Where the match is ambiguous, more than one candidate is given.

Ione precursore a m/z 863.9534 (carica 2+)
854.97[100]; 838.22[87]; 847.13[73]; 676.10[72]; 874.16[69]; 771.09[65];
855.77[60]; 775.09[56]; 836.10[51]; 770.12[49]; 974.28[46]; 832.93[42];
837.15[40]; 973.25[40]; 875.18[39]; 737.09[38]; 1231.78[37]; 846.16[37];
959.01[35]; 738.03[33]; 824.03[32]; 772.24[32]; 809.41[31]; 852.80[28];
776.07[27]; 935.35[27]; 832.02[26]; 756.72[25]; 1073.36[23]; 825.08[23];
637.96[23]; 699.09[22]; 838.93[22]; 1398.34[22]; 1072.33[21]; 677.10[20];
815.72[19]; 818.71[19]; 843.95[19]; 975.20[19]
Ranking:
1. QNSPLDVVVVNDSGGVK, probability 90%
Mass error: +1.5 ppm; Explained intensity: 36%; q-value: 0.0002
Fragment assignments: b6-NH3 (637.96); y7 (676.10); y7 isotope (677.10); y14++ (699.09); b7-NH3 (737.09); y8 (775.09); y8 isotope (776.07); precursor-H2O++ (854.97); y9 (874.16); y9 isotope (875.18); b9-NH3 (935.35); y10 (973.25); y11 (1072.33)

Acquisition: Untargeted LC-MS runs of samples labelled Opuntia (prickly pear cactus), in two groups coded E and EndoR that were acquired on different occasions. Proteolytic enzyme: trypsin. Acquired with CID fragmentation. Expect fragment mass errors of up to 0.5 m/z.